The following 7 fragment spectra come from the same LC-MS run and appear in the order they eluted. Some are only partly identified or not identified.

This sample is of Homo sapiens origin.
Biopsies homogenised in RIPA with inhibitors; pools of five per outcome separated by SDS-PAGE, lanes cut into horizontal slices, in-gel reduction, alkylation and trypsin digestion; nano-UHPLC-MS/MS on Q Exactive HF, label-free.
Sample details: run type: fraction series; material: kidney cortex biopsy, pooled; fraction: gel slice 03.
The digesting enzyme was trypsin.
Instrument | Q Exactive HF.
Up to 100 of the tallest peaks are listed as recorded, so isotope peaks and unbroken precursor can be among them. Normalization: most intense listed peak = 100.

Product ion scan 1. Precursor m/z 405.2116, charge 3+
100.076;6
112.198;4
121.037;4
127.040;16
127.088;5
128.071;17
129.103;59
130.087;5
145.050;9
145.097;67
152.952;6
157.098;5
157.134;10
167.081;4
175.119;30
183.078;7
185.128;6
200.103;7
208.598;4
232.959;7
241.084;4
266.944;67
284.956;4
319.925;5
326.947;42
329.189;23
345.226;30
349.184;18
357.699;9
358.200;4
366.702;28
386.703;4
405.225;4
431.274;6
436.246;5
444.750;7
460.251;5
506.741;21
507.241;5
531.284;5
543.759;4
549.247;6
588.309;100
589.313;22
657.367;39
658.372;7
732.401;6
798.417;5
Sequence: IAQEDPEKQR, almost certain, 99%
Precursor error: +2.6 ppm
Bond coverage: 5 of 9
Source protein: Zinc finger ZZ-type and EF-hand domain-containing protein 1 (ZZEF1, O43149)
Fragment matches: 157.134 [a2], 175.119 [y1], 185.128 [b2], 329.189 [y5(2+)], 386.703 [y6(2+)], 431.274 [y3], 506.741 [y8-17(2+)], 507.241 [y8-17(2+)+i], 657.367 [y5], 658.372 [y5+i]

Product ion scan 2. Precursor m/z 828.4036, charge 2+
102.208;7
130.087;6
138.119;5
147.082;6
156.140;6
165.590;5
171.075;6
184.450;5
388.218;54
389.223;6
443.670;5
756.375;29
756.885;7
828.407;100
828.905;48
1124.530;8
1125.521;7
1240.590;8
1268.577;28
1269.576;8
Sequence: no confident match

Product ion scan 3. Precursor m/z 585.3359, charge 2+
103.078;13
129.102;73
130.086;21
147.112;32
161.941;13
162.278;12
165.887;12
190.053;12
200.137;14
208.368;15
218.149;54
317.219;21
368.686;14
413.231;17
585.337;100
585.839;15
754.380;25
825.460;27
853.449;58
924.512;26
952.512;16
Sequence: QRVGPESVVAK, highly likely, 90%
Precursor error: +0.7 ppm
Bond coverage: 4 of 10
Source protein: Tenascin-X (TNXB, P22105)
Fragment matches: 129.102 [y1-18], 130.086 [y1-17], 147.112 [y1], 200.137 [y2-18], 218.149 [y2], 317.219 [y3], 368.686 [b7-18(2+)], 585.337 [precursor(2+)], 585.839 [precursor(2+)+i], 754.380 [b7], 825.460 [a8], 853.449 [b8], 952.512 [b9]

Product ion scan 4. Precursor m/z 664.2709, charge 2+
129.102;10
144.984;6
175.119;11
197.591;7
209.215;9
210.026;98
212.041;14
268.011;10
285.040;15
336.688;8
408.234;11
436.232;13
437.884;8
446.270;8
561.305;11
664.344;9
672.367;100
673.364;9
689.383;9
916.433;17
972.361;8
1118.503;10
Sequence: unassigned

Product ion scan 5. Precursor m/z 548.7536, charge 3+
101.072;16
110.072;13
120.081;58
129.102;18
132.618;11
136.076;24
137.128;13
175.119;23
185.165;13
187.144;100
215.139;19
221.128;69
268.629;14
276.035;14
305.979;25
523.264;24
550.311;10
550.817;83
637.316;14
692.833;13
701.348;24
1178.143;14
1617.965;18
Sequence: unidentified

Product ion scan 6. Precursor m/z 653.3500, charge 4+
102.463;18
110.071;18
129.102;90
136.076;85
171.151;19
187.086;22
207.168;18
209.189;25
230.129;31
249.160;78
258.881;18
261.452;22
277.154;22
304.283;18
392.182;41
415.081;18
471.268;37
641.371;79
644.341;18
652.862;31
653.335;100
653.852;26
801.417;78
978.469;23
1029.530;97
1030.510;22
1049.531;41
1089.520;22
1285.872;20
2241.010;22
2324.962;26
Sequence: unidentified

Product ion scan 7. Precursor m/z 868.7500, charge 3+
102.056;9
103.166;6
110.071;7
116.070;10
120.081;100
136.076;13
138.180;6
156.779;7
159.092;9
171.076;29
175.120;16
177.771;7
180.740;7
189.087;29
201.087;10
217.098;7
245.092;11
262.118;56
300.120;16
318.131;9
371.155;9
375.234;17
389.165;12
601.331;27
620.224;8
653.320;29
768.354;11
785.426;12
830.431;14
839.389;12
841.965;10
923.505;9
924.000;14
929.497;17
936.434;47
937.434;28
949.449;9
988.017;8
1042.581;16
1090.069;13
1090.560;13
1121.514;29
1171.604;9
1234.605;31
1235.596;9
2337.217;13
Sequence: no reliable match